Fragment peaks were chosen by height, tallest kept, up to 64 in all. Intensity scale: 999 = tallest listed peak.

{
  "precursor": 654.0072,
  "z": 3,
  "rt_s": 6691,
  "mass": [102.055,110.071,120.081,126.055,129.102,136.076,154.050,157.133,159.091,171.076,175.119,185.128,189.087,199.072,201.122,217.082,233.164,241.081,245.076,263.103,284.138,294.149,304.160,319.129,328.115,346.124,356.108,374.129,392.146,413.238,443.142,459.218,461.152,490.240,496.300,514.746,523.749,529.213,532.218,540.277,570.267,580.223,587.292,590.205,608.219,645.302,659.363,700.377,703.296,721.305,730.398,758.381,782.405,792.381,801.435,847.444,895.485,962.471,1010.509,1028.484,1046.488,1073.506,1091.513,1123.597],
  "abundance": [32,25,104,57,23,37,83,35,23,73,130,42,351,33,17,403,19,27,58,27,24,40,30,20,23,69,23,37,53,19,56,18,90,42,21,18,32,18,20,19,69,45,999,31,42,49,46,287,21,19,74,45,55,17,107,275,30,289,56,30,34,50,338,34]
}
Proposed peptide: RDMELLSNSLAAYAHIR
Confidence in the match: 90%
Mods: none
Bonds covered: 9 of 16
Source protein: Protein eva-1 homolog B (Eva1b, Q8K2Y3)
Location: 6-22
Neutral mass: 1959.000 Da
Order taken from the database: R1-E4, S7-S9, A14-I16
Interpreted peaks: immonium E at 102.055 | immonium H at 110.071 | immonium Y at 136.076 | y1 at 175.119 | y4 at 496.300 | b9-18^2 at 514.746 | b9^2 at 523.749 | b4 at 532.218 | b5 at 645.302 | y5 at 659.363 | y6 at 730.398 | b6 at 758.381 | y7 at 801.435 | b9-18 at 1028.484 | b9 at 1046.488
Likely co-fragmented peptide: SEEDFLPWER, 2+, precursor 654.30. Ions: b2 at 217.082 | y2 at 304.160 | b3 at 346.124 | b4 at 461.152 | y3 at 490.240 | y4 at 587.292 | b5 at 608.219 | y5 at 700.377 | b6 at 721.305 | y6 at 847.444 | y7 at 962.471 | y8 at 1091.513

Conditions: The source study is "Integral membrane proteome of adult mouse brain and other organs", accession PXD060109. Taxon: Mus musculus. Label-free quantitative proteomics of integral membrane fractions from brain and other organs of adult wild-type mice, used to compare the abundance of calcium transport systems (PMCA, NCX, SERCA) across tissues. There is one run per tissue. Recorded for this sample: genotype: wild type; material: lung; extract: integral membrane fraction (carbonate-extracted); time: adult. Cleavage enzyme: trypsin.